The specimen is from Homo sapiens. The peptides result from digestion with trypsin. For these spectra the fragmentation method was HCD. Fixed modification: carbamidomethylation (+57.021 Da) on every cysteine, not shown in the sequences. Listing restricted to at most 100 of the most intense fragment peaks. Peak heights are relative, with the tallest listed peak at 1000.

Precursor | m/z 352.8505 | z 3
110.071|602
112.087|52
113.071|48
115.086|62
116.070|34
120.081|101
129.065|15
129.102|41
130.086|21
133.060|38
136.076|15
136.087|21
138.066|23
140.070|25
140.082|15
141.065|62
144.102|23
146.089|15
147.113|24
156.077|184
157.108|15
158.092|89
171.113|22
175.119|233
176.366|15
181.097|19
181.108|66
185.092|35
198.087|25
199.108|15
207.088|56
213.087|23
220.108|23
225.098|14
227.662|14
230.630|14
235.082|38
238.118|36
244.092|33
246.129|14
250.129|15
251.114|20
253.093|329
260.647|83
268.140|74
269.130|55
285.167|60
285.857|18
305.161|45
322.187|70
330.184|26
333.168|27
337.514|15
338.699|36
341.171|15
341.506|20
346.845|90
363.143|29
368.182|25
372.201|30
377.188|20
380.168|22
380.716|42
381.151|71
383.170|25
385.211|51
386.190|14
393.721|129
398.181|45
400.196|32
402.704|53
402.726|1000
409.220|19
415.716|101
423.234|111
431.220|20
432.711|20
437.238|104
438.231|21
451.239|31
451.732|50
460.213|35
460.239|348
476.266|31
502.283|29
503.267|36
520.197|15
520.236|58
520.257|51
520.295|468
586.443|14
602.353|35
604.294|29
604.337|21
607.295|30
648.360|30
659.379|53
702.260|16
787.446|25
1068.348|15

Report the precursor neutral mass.
The calculation (m/z − 1.00728) × 3 returns 1055.530 Da.

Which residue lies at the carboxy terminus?
R, arginine.

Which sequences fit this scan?
HN[Deamidated]QRPTFR
Estimated probability: 99%

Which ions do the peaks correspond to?
110.071 -> imm. H, 112.087 -> imm. R-NH3, 120.081 -> imm. F, 157.108 -> y_1-H2O, 158.092 -> y_1-NH3, 171.113 -> int. PT-CO, 175.119 -> y_1, 181.097 -> int. PT-H2O, 199.108 -> int. PT, 225.098 -> a_2, 235.082 -> b_2-H2O, 244.092 -> int. N[Deamidated]Q, 253.093 -> b_2, 260.647 -> y_4^2, 269.130 -> b_4^2, 285.167 -> int. QR, 305.161 -> y_2-NH3, 322.187 -> y_2, 330.184 -> y_5-NH3^2, 338.699 -> y_5^2, 346.845 -> parent-H2O^3, 363.143 -> b_3-H2O, 368.182 -> b_6^2, 381.151 -> b_3, 393.721 -> y_6-H2O^2, 400.196 -> int. N[Deamidated]QR, 402.726 -> y_6^2, 423.234 -> y_3, 432.711 -> b_7-H2O^2, 451.239 -> y_7-H2O^2, 451.732 -> y_7-NH3^2, 460.239 -> y_7^2

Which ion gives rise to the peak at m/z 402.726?
m/z 402.726 represents y_6^2, namely the last 6 residues (QRPTFR), charge 2+.